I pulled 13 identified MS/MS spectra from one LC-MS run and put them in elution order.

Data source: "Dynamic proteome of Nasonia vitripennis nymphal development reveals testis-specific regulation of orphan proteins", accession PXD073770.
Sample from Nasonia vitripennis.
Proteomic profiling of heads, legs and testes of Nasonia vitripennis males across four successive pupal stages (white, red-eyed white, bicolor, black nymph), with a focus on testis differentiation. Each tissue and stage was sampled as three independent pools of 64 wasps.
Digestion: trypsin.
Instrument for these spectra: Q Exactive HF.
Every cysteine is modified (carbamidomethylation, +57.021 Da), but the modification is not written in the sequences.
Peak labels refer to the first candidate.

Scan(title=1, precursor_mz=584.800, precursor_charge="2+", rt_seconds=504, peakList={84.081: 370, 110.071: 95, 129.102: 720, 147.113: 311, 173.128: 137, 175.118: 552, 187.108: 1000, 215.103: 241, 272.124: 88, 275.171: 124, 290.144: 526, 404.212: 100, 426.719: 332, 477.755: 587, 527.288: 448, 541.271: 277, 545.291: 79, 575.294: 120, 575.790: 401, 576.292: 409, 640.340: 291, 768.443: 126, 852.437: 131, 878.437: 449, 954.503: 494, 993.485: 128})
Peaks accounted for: y1 147.113, y3 275.171, y4 404.212, y5 541.271, y6 640.340, y7 768.443, y9 954.503, y9^2 477.755, y10^2 527.288, b2 215.103, b3 272.124, y1-18 129.102, a2 187.108, parent-18^2 575.790, parent-17^2 576.292, K-17 immonium 84.081, H immonium 110.071
Candidates:
1. DVGEKVHEGAK | near certain, 99%

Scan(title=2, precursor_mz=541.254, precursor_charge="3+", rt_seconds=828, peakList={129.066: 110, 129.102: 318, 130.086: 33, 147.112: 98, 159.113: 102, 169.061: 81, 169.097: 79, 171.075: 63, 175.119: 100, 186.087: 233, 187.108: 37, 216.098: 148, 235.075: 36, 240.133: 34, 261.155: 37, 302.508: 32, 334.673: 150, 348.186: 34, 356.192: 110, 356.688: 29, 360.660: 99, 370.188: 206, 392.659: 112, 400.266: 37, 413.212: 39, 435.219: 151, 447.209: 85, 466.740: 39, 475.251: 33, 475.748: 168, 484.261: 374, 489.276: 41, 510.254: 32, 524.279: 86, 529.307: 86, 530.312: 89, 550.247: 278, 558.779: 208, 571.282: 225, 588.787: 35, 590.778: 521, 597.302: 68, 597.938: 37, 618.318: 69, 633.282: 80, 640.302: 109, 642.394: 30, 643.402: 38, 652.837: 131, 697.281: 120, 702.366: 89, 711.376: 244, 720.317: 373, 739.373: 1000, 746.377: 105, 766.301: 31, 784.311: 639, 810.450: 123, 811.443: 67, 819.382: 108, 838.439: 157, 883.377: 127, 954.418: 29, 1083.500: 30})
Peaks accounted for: y1 147.112, y3 261.155, y4 348.186, y5 435.219, y6 550.247, y7 697.281, y8 784.311, y8^2 392.659, y9 883.377, y10 954.418, b5 571.282, b6^2 334.673, b7 739.373, b7^2 370.188, b8 838.439, y1-17 130.086, y2-17 187.108, y7-64 633.282, y8-64 720.317, y8-18 766.301, y8-64^2 360.660, y9-64 819.382, a2 129.102, a7 711.376, a8 810.450, int. PA 169.097, int. SM(+15.99) 235.075
Candidates:
1. VGREEPAVSM(+15.99)DSSGGK | near certain, 99%

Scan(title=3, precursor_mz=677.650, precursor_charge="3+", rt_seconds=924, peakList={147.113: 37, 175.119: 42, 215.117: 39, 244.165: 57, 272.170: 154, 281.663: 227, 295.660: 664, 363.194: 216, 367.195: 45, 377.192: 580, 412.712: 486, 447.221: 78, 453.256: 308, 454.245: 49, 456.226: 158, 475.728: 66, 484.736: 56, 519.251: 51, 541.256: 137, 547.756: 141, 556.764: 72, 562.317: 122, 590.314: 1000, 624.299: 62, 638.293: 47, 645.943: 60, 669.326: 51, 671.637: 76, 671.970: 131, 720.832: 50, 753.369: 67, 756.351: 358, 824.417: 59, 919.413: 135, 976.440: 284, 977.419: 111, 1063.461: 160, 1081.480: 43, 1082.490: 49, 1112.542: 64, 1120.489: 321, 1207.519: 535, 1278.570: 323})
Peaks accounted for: y1 147.113, y3 367.195, y5 541.256, y6 669.326, y7 756.351, y8 919.413, y9 976.440, y10 1063.461, y11 1120.489, y12 1207.519, y13 1278.570, b4 453.256, b5 590.314, b5^2 295.660, b6 753.369, b6^2 377.192, b7 824.417, b7^2 412.712, b8^2 456.226, b9^2 484.736, b11^2 556.764, b12^2 638.293, b8-18^2 447.221, b9-18^2 475.728, b10-18^2 519.251, b11-18^2 547.756, a5 562.317, parent-18^3 671.637, parent-17^3 671.970
Candidates:
1. RPAQHYASGSGYSQSSGYK | near certain, 99%

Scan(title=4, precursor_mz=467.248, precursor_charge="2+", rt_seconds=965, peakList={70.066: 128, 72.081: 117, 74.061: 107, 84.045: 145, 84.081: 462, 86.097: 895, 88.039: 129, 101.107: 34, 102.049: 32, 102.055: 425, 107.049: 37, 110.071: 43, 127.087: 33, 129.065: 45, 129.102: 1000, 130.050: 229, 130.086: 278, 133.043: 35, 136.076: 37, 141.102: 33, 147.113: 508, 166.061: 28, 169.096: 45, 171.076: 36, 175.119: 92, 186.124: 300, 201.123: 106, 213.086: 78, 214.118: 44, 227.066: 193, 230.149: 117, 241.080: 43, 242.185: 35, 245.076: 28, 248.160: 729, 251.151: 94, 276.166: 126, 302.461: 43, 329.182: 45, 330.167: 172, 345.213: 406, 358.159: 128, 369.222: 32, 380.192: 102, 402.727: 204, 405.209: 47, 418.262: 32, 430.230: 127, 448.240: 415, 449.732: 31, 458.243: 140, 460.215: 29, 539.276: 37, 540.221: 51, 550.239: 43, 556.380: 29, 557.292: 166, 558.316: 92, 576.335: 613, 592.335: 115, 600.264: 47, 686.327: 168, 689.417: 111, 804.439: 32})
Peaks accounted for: y1 147.113, y2 248.160, y4 448.240, y5 576.335, y6 689.417, y6^2 345.213, y7 804.439, y7^2 402.727, b1 130.050, b2 245.076, b3 358.159, b5 557.292, y1-18 129.102, y1-17 130.086, y2-18 230.149, y4-18 430.230, b2-18 227.066, b5-18 539.276, a1 102.055, a3 330.167, parent-18^2 458.243, int. IK 242.185, int. KAE 329.182, T immonium 74.061, E-18 immonium 84.045, K-17 immonium 84.081, L/I immonium 86.097, D immonium 88.039, K immonium 101.107
Candidates:
1. (+42.01)-SDIKAETK | near certain, 99%

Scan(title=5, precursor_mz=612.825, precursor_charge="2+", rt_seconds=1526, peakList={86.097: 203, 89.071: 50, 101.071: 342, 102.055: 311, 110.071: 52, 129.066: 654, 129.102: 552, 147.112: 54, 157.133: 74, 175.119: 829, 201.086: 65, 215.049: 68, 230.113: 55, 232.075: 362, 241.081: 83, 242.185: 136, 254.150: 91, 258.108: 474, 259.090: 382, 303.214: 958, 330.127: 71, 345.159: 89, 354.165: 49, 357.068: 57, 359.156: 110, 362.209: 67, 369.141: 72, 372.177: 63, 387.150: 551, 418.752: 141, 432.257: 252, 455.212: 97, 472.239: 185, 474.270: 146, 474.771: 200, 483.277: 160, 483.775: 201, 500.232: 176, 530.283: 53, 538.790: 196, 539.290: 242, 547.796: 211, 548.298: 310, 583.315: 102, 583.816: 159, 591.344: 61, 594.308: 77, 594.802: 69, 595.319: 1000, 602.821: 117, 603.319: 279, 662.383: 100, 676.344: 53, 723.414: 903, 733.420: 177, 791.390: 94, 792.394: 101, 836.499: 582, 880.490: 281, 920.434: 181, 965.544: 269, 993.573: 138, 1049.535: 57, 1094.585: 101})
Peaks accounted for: y1 147.112, y6 591.344, y7 662.383, y8 733.420, y9 880.490, y10 993.573, b2 232.075, b3 345.159, y1-18 129.102, L/I immonium 86.097
Candidates:
1. ACIFAATGASKK | very likely, 90%

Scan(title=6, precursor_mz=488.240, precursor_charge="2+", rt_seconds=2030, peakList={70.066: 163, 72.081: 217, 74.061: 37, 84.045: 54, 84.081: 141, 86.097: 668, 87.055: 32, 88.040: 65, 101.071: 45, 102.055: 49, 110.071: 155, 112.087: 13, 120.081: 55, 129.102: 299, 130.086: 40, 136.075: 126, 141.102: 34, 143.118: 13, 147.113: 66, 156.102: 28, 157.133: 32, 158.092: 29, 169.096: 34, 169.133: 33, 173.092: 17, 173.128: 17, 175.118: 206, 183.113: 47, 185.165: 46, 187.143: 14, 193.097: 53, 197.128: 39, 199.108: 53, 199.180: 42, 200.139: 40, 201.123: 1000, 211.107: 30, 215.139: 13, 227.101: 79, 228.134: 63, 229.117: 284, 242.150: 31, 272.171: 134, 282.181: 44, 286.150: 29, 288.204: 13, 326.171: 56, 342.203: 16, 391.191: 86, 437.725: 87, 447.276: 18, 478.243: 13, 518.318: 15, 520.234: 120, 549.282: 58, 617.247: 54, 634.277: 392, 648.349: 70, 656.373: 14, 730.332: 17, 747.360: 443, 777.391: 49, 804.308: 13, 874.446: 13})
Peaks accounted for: y1 175.118, y3 391.191, y4 520.234, y5 634.277, y6 747.360, b2 229.117, b3 342.203, y1-17 158.092, y2-18 286.150, y5-17 617.247, y6-17 730.332, b2-18 211.107, a1 88.040, a2 201.123, int. LN-28 200.139, int. LN 228.134, E-18 immonium 84.045, L/I immonium 86.097, N immonium 87.055, E immonium 102.055, R-17 immonium 112.087
Candidates:
1. DILNESER | near certain, 99%

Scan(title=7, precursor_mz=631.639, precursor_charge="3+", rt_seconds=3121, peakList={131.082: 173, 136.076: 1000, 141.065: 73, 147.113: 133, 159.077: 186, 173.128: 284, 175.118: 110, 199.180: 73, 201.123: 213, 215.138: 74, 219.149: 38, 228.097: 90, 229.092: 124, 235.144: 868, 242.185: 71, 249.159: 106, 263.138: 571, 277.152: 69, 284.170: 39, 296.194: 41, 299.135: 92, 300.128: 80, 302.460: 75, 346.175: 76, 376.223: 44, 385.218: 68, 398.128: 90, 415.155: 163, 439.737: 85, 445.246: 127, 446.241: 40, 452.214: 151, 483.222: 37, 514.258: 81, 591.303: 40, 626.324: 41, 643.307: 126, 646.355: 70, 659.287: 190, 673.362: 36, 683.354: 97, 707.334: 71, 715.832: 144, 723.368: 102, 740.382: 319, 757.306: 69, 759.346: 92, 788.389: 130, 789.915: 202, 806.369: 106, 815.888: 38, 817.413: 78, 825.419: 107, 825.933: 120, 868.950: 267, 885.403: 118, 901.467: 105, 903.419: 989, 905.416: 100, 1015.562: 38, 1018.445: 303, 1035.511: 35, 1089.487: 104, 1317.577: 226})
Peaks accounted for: y1 147.113, y2 284.170, y3 385.218, y4 514.258, y5 643.307, y6 806.369, y7 903.419, y7^2 452.214, y8 1018.445, y9 1089.487, y12 1317.577, y12^2 659.287, y13^2 715.832, y14^2 759.346, y15^2 815.888, b2 263.138, b3 376.223, y7-18 885.403, b4-18 445.246, a2 235.144, int. LS-28 173.128, int. LS 201.123, int. GGN 229.092, int. YL-28 249.159, int. YL 277.152, int. GGNA 300.128, Y immonium 136.076
Candidates:
1. VYLSIGGNADPYEETHK | near certain, 99%

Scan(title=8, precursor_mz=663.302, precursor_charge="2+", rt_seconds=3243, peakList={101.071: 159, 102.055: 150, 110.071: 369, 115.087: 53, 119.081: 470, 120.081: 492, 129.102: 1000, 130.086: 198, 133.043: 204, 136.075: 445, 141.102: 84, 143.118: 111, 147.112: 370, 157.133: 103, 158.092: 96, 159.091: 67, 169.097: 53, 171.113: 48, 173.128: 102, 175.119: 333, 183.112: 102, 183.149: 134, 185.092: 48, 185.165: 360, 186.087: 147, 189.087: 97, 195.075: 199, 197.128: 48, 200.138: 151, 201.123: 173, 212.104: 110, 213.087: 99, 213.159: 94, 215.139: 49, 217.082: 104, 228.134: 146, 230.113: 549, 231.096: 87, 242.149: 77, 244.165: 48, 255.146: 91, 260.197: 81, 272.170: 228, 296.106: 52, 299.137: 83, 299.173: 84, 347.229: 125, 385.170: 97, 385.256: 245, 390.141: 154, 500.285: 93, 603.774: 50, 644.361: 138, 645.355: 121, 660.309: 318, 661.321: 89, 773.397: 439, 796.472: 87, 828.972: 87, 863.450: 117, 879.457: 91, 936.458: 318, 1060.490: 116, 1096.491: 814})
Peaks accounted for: y1 175.119, y2 272.170, y3 385.256, y4 500.285, y5 660.309, y6 773.397, y7 936.458, y8 1096.491, b2 230.113, b3 390.141, y1-17 158.092, y2-17 255.146, y9-18^2 603.774, b2-18 212.104, b2-17 213.087, Q immonium 101.071, C(cam) immonium 133.043, Y immonium 136.075
Candidates:
1. TQCYLCDLPR | near certain, 99%

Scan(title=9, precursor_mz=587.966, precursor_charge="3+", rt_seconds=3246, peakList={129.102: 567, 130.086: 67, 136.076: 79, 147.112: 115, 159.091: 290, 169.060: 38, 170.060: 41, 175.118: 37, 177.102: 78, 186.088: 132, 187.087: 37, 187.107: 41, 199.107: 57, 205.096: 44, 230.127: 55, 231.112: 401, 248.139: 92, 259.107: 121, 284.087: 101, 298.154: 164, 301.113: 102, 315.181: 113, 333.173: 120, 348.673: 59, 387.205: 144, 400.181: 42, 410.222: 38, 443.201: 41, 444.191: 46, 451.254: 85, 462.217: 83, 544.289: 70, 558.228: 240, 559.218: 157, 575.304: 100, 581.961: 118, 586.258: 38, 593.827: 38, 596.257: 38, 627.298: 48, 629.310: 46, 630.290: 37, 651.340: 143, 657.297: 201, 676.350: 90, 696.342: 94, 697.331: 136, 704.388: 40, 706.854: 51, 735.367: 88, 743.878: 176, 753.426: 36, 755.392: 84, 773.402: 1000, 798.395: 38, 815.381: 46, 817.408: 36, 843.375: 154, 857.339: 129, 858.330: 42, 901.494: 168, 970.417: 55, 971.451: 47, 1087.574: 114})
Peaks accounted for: y1 147.112, y3 333.173, y4 462.217, y5 575.304, y6 676.350, y7 773.402, y7^2 387.205, y8 901.494, y8^2 451.254, y9 1087.574, y9^2 544.289, y10^2 593.827, y11^2 651.340, y14^2 817.408, b13^2 743.878, y1-18 129.102, y1-17 130.086, y7-18 755.392, b2-17 259.107, b4-18 443.201, b4-17 444.191, b5-18 558.228, b5-17 559.218, b6-18 657.297, b7-18 843.375, b12-17^2 706.854, b13-17^2 735.367, a2 248.139, parent-18^3 581.961, int. FG-28 177.102, int. GQ 186.088, int. PT 199.107, int. FG 205.096, int. GQD 301.113, int. WK 315.181, int. GQDV 400.181, int. PTIEGE 627.298, W immonium 159.091
Candidates:
1. QFGQDVWKPTIEGEK | near certain, 99%

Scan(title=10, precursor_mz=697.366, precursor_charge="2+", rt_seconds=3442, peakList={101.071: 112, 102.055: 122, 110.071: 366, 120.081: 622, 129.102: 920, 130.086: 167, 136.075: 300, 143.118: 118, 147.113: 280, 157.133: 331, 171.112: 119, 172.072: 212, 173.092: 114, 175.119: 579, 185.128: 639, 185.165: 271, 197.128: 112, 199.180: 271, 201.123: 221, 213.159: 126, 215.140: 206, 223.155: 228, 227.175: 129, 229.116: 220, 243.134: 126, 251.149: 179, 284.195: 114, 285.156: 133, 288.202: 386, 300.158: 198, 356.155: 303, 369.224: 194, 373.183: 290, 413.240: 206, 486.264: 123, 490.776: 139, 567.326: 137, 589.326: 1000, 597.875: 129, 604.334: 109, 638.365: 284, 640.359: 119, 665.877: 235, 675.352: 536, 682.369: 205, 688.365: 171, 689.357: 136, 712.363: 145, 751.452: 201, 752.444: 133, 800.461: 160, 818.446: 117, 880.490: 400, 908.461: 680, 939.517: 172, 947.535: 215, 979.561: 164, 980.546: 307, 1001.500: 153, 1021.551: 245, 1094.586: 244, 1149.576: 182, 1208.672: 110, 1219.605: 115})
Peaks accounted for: y1 175.119, y6 682.369, y8 908.461, y9 1021.551, y10^2 589.326, b3 373.183, b4 486.264, b6 712.363, b9 1001.500, b11 1219.605, b3-17 356.155, parent-18^2 688.365, E immonium 102.055, F immonium 120.081
Candidates:
1. TDRIPEAAFFAR | near certain, 99%

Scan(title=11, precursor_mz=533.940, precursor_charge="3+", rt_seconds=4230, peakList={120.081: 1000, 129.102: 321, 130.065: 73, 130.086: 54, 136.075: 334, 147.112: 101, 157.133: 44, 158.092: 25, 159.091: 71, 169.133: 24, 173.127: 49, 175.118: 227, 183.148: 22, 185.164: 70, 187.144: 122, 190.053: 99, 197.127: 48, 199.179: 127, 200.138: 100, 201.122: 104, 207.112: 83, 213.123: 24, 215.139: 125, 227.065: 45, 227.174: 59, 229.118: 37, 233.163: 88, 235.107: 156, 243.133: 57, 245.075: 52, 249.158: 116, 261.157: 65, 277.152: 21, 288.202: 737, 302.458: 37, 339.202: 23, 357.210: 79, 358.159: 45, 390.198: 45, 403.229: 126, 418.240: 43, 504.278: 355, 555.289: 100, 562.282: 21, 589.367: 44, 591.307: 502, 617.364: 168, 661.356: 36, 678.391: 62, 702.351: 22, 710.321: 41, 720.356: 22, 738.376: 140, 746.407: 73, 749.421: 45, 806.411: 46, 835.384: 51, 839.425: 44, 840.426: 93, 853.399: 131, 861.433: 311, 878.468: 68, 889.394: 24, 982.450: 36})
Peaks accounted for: y1 175.118, y2 288.202, y3 403.229, y5 591.307, y6 738.376, y7 853.399, y8 982.450, b3 357.210, b4 504.278, b5 617.364, b6 746.407, b7 861.433, y1-17 158.092, y7-18 835.384, b3-18 339.202, a5 589.367, int. VE-28 201.122, int. FS-28 207.112, int. LE-28 215.139, int. ED-18 227.065, int. VE 229.118, int. FL-28 233.163, int. FS 235.107, int. LE 243.133, int. ED 245.075, int. FL 261.157, int. LED 358.159, int. EFL 390.198, F immonium 120.081
Candidates:
1. KVEFLEDFSTDIR with an M+1 precursor | very likely, 90%

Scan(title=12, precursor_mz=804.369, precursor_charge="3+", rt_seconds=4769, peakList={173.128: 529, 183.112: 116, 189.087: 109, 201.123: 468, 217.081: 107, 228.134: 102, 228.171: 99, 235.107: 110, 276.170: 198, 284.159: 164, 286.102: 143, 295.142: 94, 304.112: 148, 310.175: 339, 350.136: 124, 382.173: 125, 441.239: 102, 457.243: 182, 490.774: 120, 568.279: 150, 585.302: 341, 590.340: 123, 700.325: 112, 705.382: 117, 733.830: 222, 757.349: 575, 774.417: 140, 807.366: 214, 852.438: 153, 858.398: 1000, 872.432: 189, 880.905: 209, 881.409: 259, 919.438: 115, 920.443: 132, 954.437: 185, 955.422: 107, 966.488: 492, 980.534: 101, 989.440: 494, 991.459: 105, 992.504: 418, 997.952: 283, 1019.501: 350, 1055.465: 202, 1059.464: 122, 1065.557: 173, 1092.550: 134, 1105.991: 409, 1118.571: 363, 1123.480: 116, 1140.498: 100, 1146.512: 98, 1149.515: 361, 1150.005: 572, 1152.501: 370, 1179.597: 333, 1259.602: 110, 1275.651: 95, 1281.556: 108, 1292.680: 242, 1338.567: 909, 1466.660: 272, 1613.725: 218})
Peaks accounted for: y2 310.175, y3 457.243, y4 585.302, y5 700.325, y6 757.349, y7 858.398, y8 989.440, y9 1152.501, y10 1281.556, y11 1338.567, y12 1466.660, y12^2 733.830, y13 1613.725, y13^2 807.366, y14^2 880.905, y15^2 954.437, y16^2 997.952, y17^2 1055.465, y18^2 1105.991, y19^2 1149.515, b2 201.123, b11 1259.602, y4-17 568.279, y19-18^2 1140.498, b2-18 183.112, b3-18 284.159, a2 173.128, int. ST 189.087, int. TD 217.081, int. SF 235.107, int. FK 276.170, int. STD-18 286.102, int. FF 295.142, int. STD 304.112, int. DSF 350.136, int. SFF 382.173, y14^2 isotope 881.409
Candidates:
1. LSTDSFFFKGEYMTGDQFYK | near certain, 99%
Probable second peptide in the scan: VKLDSVDDFVLNVNFDSDKLK, 3+, precursor 804.09. Ions: b2 228.171, y6 705.382, b8 872.432, y8 966.488, b9 1019.501, y9 1065.557, b10 1118.571, y10 1179.597, y11 1292.680

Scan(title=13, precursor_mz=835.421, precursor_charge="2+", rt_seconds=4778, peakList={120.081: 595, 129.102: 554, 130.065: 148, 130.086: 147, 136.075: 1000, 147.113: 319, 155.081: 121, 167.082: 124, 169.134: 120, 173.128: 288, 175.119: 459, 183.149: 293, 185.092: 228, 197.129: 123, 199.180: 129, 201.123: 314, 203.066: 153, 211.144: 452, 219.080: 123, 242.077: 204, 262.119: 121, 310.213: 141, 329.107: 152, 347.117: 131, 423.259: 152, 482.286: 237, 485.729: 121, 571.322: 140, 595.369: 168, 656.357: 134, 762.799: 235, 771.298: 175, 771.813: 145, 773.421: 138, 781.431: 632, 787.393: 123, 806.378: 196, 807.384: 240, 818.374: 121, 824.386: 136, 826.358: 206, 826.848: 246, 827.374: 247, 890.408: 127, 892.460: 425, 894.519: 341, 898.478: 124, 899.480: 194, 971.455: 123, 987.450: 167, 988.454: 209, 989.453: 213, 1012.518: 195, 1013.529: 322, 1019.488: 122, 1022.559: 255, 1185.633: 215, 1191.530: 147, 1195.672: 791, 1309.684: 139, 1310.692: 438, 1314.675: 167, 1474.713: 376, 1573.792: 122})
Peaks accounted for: y1 147.113, y3 423.259, y10 1195.672, b2 203.066, b4 347.117, y1-18 129.102, y1-17 130.086, b3-18 242.077, b4-18 329.107, F immonium 120.081, Y immonium 136.075
Candidates:
1. DSGSQPTFSQLVYLK | very likely, 90%